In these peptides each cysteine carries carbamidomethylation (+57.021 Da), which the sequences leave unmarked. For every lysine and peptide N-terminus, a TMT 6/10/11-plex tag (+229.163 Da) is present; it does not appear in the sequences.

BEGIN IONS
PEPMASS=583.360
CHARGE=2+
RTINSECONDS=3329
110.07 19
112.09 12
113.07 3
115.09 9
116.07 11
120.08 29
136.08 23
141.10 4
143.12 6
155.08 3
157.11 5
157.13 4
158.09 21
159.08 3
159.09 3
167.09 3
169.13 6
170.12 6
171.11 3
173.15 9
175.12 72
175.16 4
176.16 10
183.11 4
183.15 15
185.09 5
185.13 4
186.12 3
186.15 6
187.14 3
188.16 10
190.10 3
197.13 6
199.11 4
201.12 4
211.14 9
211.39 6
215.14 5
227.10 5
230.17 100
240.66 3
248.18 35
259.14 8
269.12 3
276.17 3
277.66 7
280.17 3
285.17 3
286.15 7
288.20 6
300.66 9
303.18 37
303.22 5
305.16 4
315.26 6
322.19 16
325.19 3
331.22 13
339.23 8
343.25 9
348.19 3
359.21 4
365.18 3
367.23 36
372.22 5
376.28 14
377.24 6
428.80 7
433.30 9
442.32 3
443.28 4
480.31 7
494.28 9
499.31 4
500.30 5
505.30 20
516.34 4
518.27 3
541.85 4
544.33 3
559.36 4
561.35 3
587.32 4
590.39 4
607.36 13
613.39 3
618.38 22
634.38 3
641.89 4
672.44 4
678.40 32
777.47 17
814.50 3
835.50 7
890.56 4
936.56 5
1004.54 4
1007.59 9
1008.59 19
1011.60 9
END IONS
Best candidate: TYLAVLTR (99%)
Modifications: only the fixed ones
Monoisotopic mass: 1164.7069 Da
Matched intensity: 37%
Organism: Synechococcus elongatus
Measured neutral mass: 1164.705 Da
Labelled peaks: 175.12: y1+ | 276.17: y2+ | 559.36: y5+ | 672.44: y6+ | 835.50: y7+ | 331.22: b1+ | 494.28: b2+ | 607.36: b3+ | 678.40: b4+ | 777.47: b5+ | 890.56: b6+ | 157.11: y1-H2O+ | 158.09: y1-NH3+ | 259.14: y2-NH3+ | 372.22: y3-NH3+ | 303.22: a1+ | 348.19: int(YLA) | 112.09: Imm-R-NH3 | 136.08: Imm-Y | 230.17: tag ion

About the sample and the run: The sample was prepared from Synechococcus elongatus PCC 7942 = FACHB-805. The sample: strain: PCC 7942. The proteins had been digested by trypsin. Spectrometer: Q Exactive HF.